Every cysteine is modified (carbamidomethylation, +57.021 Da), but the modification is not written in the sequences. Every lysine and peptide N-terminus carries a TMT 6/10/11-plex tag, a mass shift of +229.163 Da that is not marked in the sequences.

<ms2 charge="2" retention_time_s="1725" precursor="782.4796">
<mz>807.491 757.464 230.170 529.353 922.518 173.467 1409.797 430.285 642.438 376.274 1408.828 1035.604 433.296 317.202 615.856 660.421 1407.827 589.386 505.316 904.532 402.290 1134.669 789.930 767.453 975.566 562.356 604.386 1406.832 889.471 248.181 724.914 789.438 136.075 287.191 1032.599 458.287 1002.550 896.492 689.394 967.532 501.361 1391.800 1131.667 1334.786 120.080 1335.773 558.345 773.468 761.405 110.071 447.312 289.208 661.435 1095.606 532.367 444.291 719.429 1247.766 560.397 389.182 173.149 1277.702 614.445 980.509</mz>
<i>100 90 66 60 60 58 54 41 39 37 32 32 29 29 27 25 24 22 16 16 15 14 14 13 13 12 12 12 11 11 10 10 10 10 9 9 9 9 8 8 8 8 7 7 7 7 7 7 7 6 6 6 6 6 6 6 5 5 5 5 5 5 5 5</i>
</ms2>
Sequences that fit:
* SIVLN[+0.9840]FAGVGK | 0.99
PTMs: deamidation on N5 | Chemical formula: C67[13C]8H124N14[15N]2O19 | Theoretical neutral mass: 1562.9438 Da | Precursor mass error: +0.6 ppm | Organism: Chaetomium thermophilum
Annotated peaks:
120.080,imm. F
230.170,whole tag
289.208,a1
317.202,b1
376.274,y1
402.290,a2
430.285,b2
433.296,y2
501.361,a3
529.353,b3
532.367,y3
589.386,y4
614.445,a4
642.438,b4
660.421,y5
757.464,b5
773.468,parent-H2O(2+)
807.491,y6
904.532,b6
922.518,y7
975.566,b7
1032.599,b8
1035.604,y8
1131.667,b9
1134.669,y9

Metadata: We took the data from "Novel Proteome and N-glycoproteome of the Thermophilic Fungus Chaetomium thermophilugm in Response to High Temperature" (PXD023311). Source species: Thermochaetoides thermophila. The proteins underwent trypsin digestion. Spectra were acquired by HCD fragmentation; the instrument was Q Exactive Plus.